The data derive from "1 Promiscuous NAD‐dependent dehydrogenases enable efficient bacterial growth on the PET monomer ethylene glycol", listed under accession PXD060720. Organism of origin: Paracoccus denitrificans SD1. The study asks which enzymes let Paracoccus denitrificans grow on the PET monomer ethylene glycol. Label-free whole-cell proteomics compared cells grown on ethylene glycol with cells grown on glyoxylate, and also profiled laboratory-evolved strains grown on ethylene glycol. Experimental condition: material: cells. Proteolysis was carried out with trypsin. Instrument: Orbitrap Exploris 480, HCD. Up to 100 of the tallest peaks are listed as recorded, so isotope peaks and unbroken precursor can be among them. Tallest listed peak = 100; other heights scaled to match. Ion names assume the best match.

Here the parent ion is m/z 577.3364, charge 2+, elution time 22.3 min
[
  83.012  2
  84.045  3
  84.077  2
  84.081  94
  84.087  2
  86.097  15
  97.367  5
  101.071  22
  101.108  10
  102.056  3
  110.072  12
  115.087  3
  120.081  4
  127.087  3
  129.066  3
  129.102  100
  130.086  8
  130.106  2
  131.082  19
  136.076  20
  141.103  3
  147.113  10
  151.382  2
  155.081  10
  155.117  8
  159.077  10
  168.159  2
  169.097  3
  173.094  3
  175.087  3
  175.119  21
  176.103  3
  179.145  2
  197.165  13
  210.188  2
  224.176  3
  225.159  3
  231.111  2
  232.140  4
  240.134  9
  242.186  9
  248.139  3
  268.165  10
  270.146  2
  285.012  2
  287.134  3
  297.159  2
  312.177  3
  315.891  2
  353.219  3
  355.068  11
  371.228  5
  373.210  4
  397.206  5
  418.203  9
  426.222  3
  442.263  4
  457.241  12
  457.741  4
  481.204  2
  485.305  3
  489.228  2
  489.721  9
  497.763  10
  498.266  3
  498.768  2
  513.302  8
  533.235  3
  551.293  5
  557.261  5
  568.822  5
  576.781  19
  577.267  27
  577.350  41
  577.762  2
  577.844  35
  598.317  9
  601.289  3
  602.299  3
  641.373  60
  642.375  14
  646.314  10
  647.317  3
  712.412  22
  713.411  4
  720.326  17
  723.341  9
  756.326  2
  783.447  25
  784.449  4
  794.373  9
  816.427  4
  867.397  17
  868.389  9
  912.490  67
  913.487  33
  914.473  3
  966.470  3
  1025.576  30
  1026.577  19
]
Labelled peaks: 84.045 -> imm. E-H2O; 84.081 -> imm. K-NH3; 86.097 -> imm. L/I; 101.071 -> imm. Q; 101.108 -> a1+; 102.056 -> imm. E; 175.119 -> y1+; 224.176 -> b2-H2O+; 225.159 -> b2-NH3+; 240.134 -> int. AAP; 242.186 -> b2+; 353.219 -> b3-H2O+; 371.228 -> b3+; 442.263 -> b4+; 485.305 -> a5+; 513.302 -> b5+; 568.822 -> prec-NH3++; 641.373 -> y6+; 642.375 -> y6+ iso1; 712.412 -> y7+; 713.411 -> y7+ iso1; 783.447 -> y8+; 784.449 -> y8+ iso1; 912.490 -> y9+; 913.487 -> y9+ iso1; 1025.576 -> y10+; 1026.577 -> y10+ iso1
Interpretation: KLEAAPGQLAR (99%)
Modified residues: none | Precursor mass error: -2.8 ppm | Cleavages seen: 6 of 10 | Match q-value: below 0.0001 | Taxon: Paracoccus denitrificans | Observed mass: 1152.658 Da
Probably mixed in: SAQFYMNHR/2 at m/z 577.26, with 159.077 -> b2+; 287.134 -> b3+; 312.177 -> y2+; 426.222 -> y3+; 557.261 -> y4+; 720.326 -> y5+; 867.397 -> y6+